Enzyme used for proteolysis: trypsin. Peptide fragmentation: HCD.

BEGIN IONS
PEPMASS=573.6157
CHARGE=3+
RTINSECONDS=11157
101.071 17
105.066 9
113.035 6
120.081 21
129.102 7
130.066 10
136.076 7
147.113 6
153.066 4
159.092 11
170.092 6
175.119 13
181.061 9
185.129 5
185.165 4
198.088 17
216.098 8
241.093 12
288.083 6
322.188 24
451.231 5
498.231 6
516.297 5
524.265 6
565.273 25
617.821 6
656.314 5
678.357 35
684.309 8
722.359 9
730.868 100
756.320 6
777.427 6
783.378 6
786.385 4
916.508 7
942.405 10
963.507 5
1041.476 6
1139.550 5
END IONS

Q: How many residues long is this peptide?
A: Length: 13 residues.

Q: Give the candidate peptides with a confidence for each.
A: [Carbamyl]-SQPERDWVLNEFR, firm, 99%

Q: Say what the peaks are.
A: y(11) 2+ 730.868, y(5) 678.357, y(4) 565.273, y(2) 322.188, immonium F 120.081, immonium Q 101.071, y(1) 175.119, b(2)-H2O 241.093, immonium W 159.092, b(7) 942.405, y(11)-NH3 2+ 722.359, int PERDW 684.309, y(6) 777.427, int PERDWV 783.378, b(8) 1041.476, int PERD 498.231, y(9) 2+ 617.821, b(6) 756.320, y(7) 963.507, y(3) 451.231, y(12)-NH3 2+ 786.385

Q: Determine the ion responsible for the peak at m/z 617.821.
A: Ion: y(9) 2+. m/z: 617.821. Corresponds to the last 9 residues (RDWVLNEFR), charge 2+.

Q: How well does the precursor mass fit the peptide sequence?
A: m/z calculated: 573.6130. Resulting error: +4.7 ppm.

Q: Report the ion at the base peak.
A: Identity of m/z 730.868: y(11) 2+ - the last 11 residues (PERDWVLNEFR), charge 2+.